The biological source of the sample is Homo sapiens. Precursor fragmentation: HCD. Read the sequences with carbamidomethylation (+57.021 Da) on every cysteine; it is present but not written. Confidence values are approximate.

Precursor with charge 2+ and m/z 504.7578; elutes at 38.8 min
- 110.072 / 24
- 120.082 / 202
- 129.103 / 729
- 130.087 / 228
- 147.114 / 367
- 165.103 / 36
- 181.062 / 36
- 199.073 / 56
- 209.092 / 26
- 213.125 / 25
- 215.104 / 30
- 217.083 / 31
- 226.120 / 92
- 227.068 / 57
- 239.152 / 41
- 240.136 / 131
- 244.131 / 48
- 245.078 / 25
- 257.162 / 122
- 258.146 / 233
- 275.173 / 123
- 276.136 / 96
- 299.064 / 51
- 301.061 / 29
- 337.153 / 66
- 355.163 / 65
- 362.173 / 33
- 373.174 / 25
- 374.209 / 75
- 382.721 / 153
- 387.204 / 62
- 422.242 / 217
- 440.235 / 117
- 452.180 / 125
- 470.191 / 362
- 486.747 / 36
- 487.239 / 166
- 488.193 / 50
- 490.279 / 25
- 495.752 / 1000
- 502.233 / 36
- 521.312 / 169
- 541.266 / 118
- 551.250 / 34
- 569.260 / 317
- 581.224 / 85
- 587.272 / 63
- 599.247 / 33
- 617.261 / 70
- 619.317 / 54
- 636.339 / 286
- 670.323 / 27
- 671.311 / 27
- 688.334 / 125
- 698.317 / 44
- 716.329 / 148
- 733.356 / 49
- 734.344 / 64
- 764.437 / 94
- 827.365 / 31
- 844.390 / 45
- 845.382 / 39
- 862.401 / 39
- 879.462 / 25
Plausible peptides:
  EDKDVFQK (prob. 0.99)
Chemical formula: C44H69N11O16 | Theoretical neutral mass: 1007.4924 Da | Intensity explained: 76% | Taxon: Homo sapiens | Measured neutral mass: 1007.501 Da | Residues the ladder does not order: none
Interpreted peaks:
- 120.082: imm. F
- 129.103: y1-H2O
- 130.087: y1-NH3
- 147.114: y1
- 215.104: internal DV
- 217.083: a2
- 227.068: b2-H2O
- 244.131: internal DK
- 245.078: b2
- 257.162: y2-H2O
- 258.146: y2-NH3
- 275.173: y2
- 276.136: internal FQ
- 355.163: b3-H2O
- 362.173: internal DVF
- 373.174: b3
- 374.209: y6-NH3++
- 382.721: y6++
- 422.242: y3
- 440.235: y7++
- 470.191: b4-H2O
- 495.752: precursor-H2O++
- 521.312: y4
- 569.260: b5-H2O
- 587.272: b5
- 619.317: y5-NH3
- 636.339: y5
- 716.329: b6-H2O
- 734.344: b6
- 764.437: y6
- 844.390: b7-H2O
- 862.401: b7
- 879.462: y7